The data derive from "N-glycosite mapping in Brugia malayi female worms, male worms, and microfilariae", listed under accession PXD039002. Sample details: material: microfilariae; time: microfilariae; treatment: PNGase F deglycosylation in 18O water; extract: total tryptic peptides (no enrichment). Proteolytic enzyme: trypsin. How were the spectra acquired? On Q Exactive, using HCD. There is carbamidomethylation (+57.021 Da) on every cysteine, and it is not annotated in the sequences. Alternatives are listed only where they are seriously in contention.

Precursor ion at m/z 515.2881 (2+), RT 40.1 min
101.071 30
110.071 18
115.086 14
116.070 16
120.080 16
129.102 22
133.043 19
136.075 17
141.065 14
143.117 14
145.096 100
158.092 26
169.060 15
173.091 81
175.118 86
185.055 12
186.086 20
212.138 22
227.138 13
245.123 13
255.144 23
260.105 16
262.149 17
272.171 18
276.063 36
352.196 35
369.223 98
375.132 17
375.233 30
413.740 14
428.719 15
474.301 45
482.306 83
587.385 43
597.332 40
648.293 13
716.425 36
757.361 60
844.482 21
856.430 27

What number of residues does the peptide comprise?
The peptide is 9 residues long.

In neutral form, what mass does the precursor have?
The calculation (m/z − 1.00728) × 2 returns 1028.562 Da.

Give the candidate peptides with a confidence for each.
{"ANQEIVLSR": 0.99}

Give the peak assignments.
{"175.118": "y1", "474.301": "y4", "587.385": "y5", "716.425": "y6", "101.071": "imm(Q)", "375.233": "y3", "158.092": "a2", "844.482": "y7", "186.086": "b2", "262.149": "y2", "169.060": "b2-NH3", "413.740": "y7-H2O^2+", "245.123": "y2-NH3"}
Looks chimeric with: TAVCDIPPR, 2+, precursor 514.76. Ions: b2 173.091, y2 272.171, y3 369.223, y4 482.306, y5 597.332, y6 757.361, y7 856.430